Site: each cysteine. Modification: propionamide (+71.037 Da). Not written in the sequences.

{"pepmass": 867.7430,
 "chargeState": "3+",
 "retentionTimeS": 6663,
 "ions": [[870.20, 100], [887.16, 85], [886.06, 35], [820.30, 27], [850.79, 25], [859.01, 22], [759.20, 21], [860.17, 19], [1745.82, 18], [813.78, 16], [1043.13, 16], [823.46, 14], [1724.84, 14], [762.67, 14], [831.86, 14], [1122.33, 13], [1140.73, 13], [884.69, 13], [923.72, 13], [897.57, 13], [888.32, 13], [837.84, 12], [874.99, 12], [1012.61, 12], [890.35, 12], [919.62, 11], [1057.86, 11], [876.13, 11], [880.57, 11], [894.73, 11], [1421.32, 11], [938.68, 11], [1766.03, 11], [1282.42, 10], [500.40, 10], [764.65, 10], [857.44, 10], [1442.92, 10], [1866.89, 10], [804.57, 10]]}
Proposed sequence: IVSMSPSATTPGLTEDGNNPYFFR (prob. 0.60)
Neutral mass: 2600.207 Da
Fragment ions:
500.40  b5-H2O
813.78  y14(2+) or b17-H2O(2+)
1140.73  b22(2+)

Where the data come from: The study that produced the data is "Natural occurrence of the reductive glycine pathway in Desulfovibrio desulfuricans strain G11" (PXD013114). Derived from Desulfovibrio falkowii. Sample details: strain: G11 (DSM 7057); material: cells; medium: heterotrophic (acetate/H2/CO2/sulphate); time: late exponential phase. Proteins were subjected to digestion with trypsin. Setup: LTQ Orbitrap, CID. The fragment scans are low resolution (about ±0.5 m/z).